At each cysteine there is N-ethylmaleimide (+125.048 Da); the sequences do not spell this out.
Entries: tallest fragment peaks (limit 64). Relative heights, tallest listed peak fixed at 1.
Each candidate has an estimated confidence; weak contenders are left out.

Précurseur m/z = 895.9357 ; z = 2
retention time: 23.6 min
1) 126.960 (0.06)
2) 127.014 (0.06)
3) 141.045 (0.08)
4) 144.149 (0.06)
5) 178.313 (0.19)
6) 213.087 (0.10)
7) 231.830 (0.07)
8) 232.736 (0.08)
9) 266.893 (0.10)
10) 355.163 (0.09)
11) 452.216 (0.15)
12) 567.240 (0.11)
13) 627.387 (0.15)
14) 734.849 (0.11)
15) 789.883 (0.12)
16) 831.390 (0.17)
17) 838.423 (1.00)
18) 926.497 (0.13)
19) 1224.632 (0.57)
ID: DPPAADPSNPSDQPVRK
Estimated confidence: probable, 90%
Mods: none
Molecular formula: C75H119N23O28
Measured neutral mass: 1789.857 Da
Order taken from the database: P3-A5, P7-N9, P10-D12, Q13-K17
Matched peaks:
m/z 838.42: y16^2
m/z 1224.63: y11
m/z 452.22: b5
m/z 627.39: y5
m/z 926.50: y8
m/z 789.88: y15^2
m/z 567.24: b6
m/z 213.09: b2
m/z 355.16: int PAAD

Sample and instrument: Organisms in this study: Yarrowia lipolytica and Rhodotorula toruloides. Proteins were cut into peptides with trypsin. Fragmentation | HCD.